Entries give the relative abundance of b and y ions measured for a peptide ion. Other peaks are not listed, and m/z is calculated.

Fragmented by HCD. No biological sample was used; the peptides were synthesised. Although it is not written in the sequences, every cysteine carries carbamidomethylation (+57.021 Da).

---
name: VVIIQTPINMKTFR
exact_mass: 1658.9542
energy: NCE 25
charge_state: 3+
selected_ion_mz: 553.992
mz: [175.119, 199.144, 312.228, 425.312, 503.779, 554.303, 618.332, 674.874, 731.416, 780.950, 1006.550, 1107.598, 1235.656]
rel: [6, 55, 23, 6, 23, 90, 58, 61, 100, 6, 19, 6, 3]
assignment: ["y1", "b2", "b3", "b4", "y8^2+", "y9^2+", "y10^2+", "y11^2+", "y12^2+", "y13^2+", "y8", "y9", "y10"]

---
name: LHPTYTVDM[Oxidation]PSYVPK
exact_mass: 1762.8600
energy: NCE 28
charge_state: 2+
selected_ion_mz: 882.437
mz: [147.113, 244.166, 251.150, 343.234, 449.251, 690.382, 757.366, 825.895, 837.417, 927.457, 952.444, 1051.513, 1074.492, 1152.561, 1315.624, 1416.672, 1421.641, 1513.724, 1520.709]
rel: [3, 31, 100, 4, 1, 7, 27, 6, 6, 4, 5, 3, 4, 6, 6, 2, 1, 44, 5]
assignment: ["y1", "y2", "b2", "y3", "b4", "y6", "y13^2+", "y14^2+", "y7", "b8", "y8", "y9", "b9", "y10", "y11", "y12", "b12", "y13", "b13"]

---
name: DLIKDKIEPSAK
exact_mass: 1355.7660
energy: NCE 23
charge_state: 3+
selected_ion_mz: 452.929
mz: [147.113, 201.621, 218.150, 229.118, 305.182, 322.684, 342.202, 357.213, 386.732, 402.235, 413.755, 444.245, 478.277, 508.293, 531.277, 564.835, 570.319, 585.324, 605.838, 621.377, 644.361, 713.419, 826.503, 887.483, 955.546]
rel: [12, 5, 3, 32, 2, 10, 6, 2, 6, 47, 10, 12, 19, 48, 17, 100, 2, 4, 10, 1, 5, 9, 1, 3, 2]
assignment: ["y1", "y4^2+", "y2", "b2", "y3", "y6^2+", "b3", "b6^2+", "y7^2+", "y4", "b7^2+", "y8^2+", "b8^2+", "y9^2+", "y5", "y10^2+", "b10^2+", "b5", "b11^2+", "y11^2+", "y6", "b6", "b7", "y8", "b8"]

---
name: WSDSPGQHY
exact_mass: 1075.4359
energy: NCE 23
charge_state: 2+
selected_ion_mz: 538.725
mz: [182.081, 274.119, 301.140, 319.140, 344.656, 389.146, 447.199, 448.188, 476.178, 504.220, 573.230, 601.273, 688.305, 758.310, 803.332, 890.364, 895.369]
rel: [4, 63, 16, 18, 6, 17, 3, 17, 26, 17, 2, 100, 35, 2, 79, 62, 2]
assignment: ["y1", "b2", "y5^2+", "y2", "y6^2+", "b3", "y3", "b8^2+", "b4", "y4", "b5", "y5", "y6", "b7", "y7", "y8", "b8"]

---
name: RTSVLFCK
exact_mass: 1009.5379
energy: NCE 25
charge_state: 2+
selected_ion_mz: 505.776
mz: [147.113, 307.143, 352.708, 444.257, 454.212, 557.341, 567.296, 704.409, 854.444, 864.440]
rel: [27, 55, 10, 14, 25, 56, 3, 100, 8, 52]
assignment: ["y1", "y2", "b6^2+", "b4", "y3", "b5", "y4", "b6", "y7", "b7"]

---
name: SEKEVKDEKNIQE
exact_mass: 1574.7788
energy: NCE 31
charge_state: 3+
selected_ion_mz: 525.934
mz: [148.060, 217.082, 276.119, 408.709, 474.219, 537.277, 551.791, 573.288, 594.299, 650.841, 680.359, 701.383, 714.870, 760.384, 875.411]
rel: [100, 24, 10, 12, 29, 9, 18, 23, 19, 53, 45, 13, 33, 9, 11]
assignment: ["y1", "b2", "y2", "b7^2+", "b4", "b9^2+", "y9^2+", "b5", "b10^2+", "b11^2+", "y11^2+", "b6", "b12^2+", "y6", "y7"]

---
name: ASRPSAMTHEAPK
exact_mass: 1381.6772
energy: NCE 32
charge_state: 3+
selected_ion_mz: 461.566
mz: [147.113, 159.076, 244.166, 250.135, 285.653, 291.156, 315.178, 315.203, 341.680, 351.174, 401.697, 407.200, 444.245, 470.227, 499.262, 534.748, 581.304, 612.811, 618.793, 656.327, 682.352, 701.340, 802.388, 813.392, 884.429, 939.447, 971.461, 1068.514, 1139.526]
rel: [21, 3, 38, 1, 2, 28, 6, 14, 10, 2, 6, 2, 20, 41, 9, 100, 26, 2, 6, 4, 21, 36, 42, 4, 1, 3, 2, 3, 2]
assignment: ["y1", "b2", "y2", "b5^2+", "b6^2+", "y5^2+", "b3", "y3", "y6^2+", "b7^2+", "b8^2+", "y7^2+", "y4", "b9^2+", "b5", "b10^2+", "y5", "y11^2+", "b12^2+", "y12^2+", "y6", "b7", "b8", "y7", "y8", "b9", "y9", "y10", "b11"]

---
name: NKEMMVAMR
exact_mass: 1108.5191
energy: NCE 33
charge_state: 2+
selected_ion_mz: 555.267
mz: [175.119, 243.145, 306.159, 372.188, 377.197, 476.265, 498.245, 503.228, 607.305, 634.269, 738.346, 804.374, 867.389, 995.484]
rel: [17, 16, 3, 17, 12, 16, 14, 37, 28, 2, 81, 1, 100, 2]
assignment: ["y1", "b2", "y2", "b3", "y3", "y4", "y8^2+", "b4", "y5", "b5", "y6", "b7", "y7", "y8"]

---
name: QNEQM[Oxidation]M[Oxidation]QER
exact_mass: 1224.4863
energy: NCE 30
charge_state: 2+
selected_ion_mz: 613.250
mz: [175.119, 243.109, 304.162, 372.151, 432.220, 579.255, 726.291, 854.349, 983.392]
rel: [100, 50, 90, 57, 88, 82, 61, 21, 25]
assignment: ["y1", "b2", "y2", "b3", "y3", "y4", "y5", "y6", "y7"]

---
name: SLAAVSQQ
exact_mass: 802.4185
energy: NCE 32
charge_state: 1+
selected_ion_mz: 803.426
mz: [147.076, 201.123, 272.160, 275.135, 343.198, 362.167, 442.266, 461.235, 529.298, 657.357]
rel: [28, 11, 78, 14, 100, 36, 22, 8, 8, 3]
assignment: ["y1", "b2", "b3", "y2", "b4", "y3", "b5", "y4", "b6", "b7"]

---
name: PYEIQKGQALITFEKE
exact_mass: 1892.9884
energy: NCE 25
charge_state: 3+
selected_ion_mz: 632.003
mz: [148.060, 261.123, 276.155, 327.161, 383.703, 390.166, 405.198, 408.716, 472.745, 503.250, 508.264, 552.266, 564.806, 568.303, 621.348, 631.309, 653.314, 671.872, 696.380, 745.406, 752.922, 759.404, 766.398, 809.927, 816.425, 817.443, 873.975, 879.482, 898.975, 944.484, 950.519, 1015.521, 1078.578, 1128.605, 1135.599, 1241.689, 1263.694]
rel: [21, 44, 30, 2, 4, 34, 9, 2, 9, 15, 16, 13, 34, 1, 22, 27, 51, 16, 15, 5, 31, 5, 32, 13, 2, 100, 5, 13, 53, 3, 11, 5, 2, 7, 9, 4, 3]
assignment: ["y1", "b2", "y2", "y5^2+", "y6^2+", "b3", "y3", "b7^2+", "b8^2+", "b4", "b9^2+", "y4", "b10^2+", "y10^2+", "b11^2+", "b5", "y5", "b12^2+", "y12^2+", "b13^2+", "y13^2+", "b6", "y6", "b14^2+", "b7", "y14^2+", "b15^2+", "y7", "y15^2+", "b8", "y8", "b9", "y9", "b10", "y10", "b11", "y11"]

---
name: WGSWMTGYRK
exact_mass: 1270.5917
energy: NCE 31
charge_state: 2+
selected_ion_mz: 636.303
mz: [147.113, 244.108, 303.214, 331.140, 378.197, 471.237, 514.753, 523.299, 543.263, 624.346, 755.387, 941.466, 1028.498, 1085.520]
rel: [28, 28, 3, 33, 3, 10, 28, 39, 30, 84, 100, 48, 47, 72]
assignment: ["y1", "b2", "y2", "b3", "y6^2+", "y7^2+", "y8^2+", "y4", "y9^2+", "y5", "y6", "y7", "y8", "y9"]